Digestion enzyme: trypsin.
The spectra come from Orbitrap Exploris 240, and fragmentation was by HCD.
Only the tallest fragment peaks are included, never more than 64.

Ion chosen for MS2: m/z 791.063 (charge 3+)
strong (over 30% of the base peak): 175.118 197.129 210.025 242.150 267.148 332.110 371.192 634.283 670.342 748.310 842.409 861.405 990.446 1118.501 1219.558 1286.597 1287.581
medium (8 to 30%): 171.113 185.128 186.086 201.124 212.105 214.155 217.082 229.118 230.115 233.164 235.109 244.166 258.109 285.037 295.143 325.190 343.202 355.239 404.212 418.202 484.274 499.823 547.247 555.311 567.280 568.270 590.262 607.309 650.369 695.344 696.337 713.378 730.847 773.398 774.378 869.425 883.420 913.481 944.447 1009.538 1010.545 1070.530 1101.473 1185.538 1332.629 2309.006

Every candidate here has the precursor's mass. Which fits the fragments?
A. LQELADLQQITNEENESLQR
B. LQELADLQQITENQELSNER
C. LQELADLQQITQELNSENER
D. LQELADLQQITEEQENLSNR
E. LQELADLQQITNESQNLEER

LQELADLQQITQELNSENER, labeled C. Matches (b and y ions) = 11 for A, 12 for B, 17 for C, 11 for D and 11 for E.

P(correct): 99%
Explained peaks:
175.118,y1+
185.128,internal-LA
201.124,internal-DL-CO
214.155,a2+
217.082,internal-SE
229.118,internal-DL
230.115,internal-TQ
242.150,b2+
258.109,internal-QE
343.202,a3+
371.192,b3+
418.202,y3+
484.274,b4+
547.247,y4+
555.311,b5+
634.283,y5+
670.342,b6+
730.847,y12++
748.310,y6+
842.409,y14-H2O++
861.405,y7+
944.447,y16++
990.446,y8+
1101.473,y9-NH3+
1118.501,y9+
1219.558,y10+
1332.629,y11+